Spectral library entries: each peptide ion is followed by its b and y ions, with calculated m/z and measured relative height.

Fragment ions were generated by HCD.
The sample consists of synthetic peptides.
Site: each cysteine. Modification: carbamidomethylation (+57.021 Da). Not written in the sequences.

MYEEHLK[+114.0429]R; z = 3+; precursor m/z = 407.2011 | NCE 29
175.119 48 y1
334.204 63 y4^2
398.725 12 y5^2
417.257 62 y2
463.246 33 y6^2
530.341 67 y3
544.778 100 y7^2
667.400 37 y4
796.442 36 y5
925.485 9 y6

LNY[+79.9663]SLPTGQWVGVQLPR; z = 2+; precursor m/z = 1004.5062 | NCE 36
175.119 11 y1
228.134 19 b2
272.172 14 y2
385.256 5 y3
471.164 21 b3
513.314 8 y4
558.196 12 b4
669.404 19 y6
768.473 11 y7
954.552 15 y8
1082.611 2 y9
1139.632 14 y10
1240.680 8 y11
1337.732 100 y12
1450.817 5 y13
1537.849 6 y14

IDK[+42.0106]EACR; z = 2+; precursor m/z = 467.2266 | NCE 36
175.119 18 y1
229.118 7 b2
300.155 5 b5^2
335.150 11 y2
353.171 5 y5^2
399.224 10 b3
406.187 43 y3
535.229 53 y4
705.335 65 y5
820.362 100 y6

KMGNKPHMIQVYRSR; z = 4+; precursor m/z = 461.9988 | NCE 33
175.119 15 y1
260.143 1 b2
262.151 3 y2
340.696 1 y5^2
397.211 8 b7^2
404.725 2 y6^2
429.564 11 y10^3
431.207 2 b4
461.267 14 y7^2
472.263 6 y11^3
510.277 3 y12^3
519.273 2 b9^2
526.787 24 y8^2
529.284 30 y13^3
572.964 56 y14^3
595.317 21 y9^2
643.843 100 y10^2
707.890 4 y11^2
764.912 3 y12^2
793.414 7 b7
808.442 1 y6